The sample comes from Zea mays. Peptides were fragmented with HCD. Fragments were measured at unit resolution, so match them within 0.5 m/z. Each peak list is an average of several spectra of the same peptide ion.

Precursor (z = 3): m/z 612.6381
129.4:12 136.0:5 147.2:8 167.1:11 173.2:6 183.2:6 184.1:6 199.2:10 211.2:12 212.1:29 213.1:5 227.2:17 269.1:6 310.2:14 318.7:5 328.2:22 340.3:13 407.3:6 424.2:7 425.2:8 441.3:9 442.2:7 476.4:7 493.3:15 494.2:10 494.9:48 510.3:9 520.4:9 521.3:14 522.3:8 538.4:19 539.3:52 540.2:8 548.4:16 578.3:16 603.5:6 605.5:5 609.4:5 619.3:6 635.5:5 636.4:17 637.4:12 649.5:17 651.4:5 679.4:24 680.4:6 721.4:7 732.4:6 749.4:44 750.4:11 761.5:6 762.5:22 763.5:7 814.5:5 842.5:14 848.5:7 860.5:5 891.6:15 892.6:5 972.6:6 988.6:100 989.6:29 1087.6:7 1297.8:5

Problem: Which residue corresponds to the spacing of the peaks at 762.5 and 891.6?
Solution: The peaks are 129.1 apart, matching glutamate (E) with residue mass 129.0.

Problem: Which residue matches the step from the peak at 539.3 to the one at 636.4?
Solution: The gap is 97.1, which matches proline (P), residue mass 97.1.

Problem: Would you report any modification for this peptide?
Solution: The answer is no.

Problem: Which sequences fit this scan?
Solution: {"PNPDDPLVPEIAHMYK": "99%"}

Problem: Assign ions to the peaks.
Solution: 147.2 (y1 +K), 310.2 (y2 +Y), 441.3 (y3 +M), 578.3 (y4 +H), 762.5 (y6 +IA), 891.6 (y7 +E), 988.6 (y8 +P), 494.9 (y8^2+), 1087.6 (y9 +V), 1297.8 (y11 +PL), 510.3 (y13^3+ +DD), 212.1 (b2 +PN), 539.3 (b5 +PDD), 636.4 (b6 +P), 749.4 (b7 +L), 848.5 (b8 +V), 407.3 (b4-NH3), 521.3 (b5-H2O), 619.3 (b6-NH3), 732.4 (b7-NH3), 184.1 (a2), 721.4 (a7), 649.5 (y5 or y11^2+), 540.2 (b5 M+1), 750.4 (b7 M+1), 763.5 (y6 M+1), 892.6 (y7 M+1), 989.6 (y8 M+1)

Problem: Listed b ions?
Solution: b2, b5, b6, b7 and b8.